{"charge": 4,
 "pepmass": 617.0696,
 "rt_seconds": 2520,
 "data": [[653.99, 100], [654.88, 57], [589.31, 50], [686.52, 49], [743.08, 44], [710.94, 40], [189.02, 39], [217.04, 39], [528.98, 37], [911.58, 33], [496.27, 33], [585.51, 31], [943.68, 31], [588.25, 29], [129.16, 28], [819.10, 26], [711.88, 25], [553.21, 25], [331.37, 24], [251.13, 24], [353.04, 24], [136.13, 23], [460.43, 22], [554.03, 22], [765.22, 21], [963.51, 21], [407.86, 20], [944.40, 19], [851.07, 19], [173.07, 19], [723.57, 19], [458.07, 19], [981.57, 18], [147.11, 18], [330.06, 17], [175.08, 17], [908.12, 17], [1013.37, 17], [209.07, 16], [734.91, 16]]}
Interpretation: SEILHANSELSDIHIQSM[+15.9949]LRR, 99%
Calculated monoisotopic mass: 2464.2493 Da; Bond coverage: 12 of 20; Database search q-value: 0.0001; Protein's organism: Xenopus laevis; Precursor neutral mass: 2464.249 Da
Marked peaks: {"175.08": "y1", "189.02": "a2", "217.04": "b2", "330.06": "b3", "331.37": "y2", "458.07": "y11+++", "460.43": "y7++", "528.98": "y8++", "585.51": "y9++", "686.52": "y11++", "743.08": "y12++", "851.07": "y14++", "908.12": "y15++", "943.68": "y16++", "963.51": "b9-H2O", "981.57": "b9"}

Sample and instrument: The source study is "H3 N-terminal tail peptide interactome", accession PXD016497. Sample species: Xenopus laevis. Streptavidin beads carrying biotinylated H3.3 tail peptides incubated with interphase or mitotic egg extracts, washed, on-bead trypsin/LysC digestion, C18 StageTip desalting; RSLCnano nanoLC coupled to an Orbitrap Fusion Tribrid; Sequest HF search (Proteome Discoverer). The sample: material: egg extract; extract: biotinylated H3.3 N-terminal tail peptide pull-down, streptavidin beads. Digested with trypsin. Fragmented by HCD. Fragment tolerance: 0.5 m/z.